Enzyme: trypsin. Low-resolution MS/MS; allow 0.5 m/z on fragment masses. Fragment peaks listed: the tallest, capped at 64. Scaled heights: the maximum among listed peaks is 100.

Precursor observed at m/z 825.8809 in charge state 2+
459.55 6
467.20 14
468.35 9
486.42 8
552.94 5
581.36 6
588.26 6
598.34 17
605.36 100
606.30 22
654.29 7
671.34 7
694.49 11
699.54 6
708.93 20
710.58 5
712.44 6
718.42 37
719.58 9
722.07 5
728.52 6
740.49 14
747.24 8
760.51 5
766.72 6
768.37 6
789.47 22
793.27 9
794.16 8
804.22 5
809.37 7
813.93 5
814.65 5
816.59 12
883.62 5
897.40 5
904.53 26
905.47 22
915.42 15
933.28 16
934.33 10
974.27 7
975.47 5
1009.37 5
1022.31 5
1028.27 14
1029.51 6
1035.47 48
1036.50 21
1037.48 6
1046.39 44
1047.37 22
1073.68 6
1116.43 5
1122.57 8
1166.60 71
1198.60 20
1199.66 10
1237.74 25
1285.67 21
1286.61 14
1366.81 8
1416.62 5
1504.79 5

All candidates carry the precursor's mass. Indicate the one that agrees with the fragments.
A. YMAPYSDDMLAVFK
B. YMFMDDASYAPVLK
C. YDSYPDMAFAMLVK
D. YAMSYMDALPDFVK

Pick D, YAMSYMDALPDFVK.

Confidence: 0.99
Explained peaks: 605.36: y5, 718.42: y6, 789.47: y7, 904.53: y8, 1035.47: y9, 1198.60: y10, 1285.67: y11, 1416.62: y12, 708.93: y12²⁺, 747.24: b6, 933.28: b8, 1046.39: b9, 1504.79: b13, 598.34: b5-H2O, 915.42: b8-H2O, 606.30: y5 isotope, 719.58: y6 isotope, 934.33: b8 isotope, 1036.50: y9 isotope, 1047.37: b9 isotope, 1199.66: y10 isotope, 1286.61: y11 isotope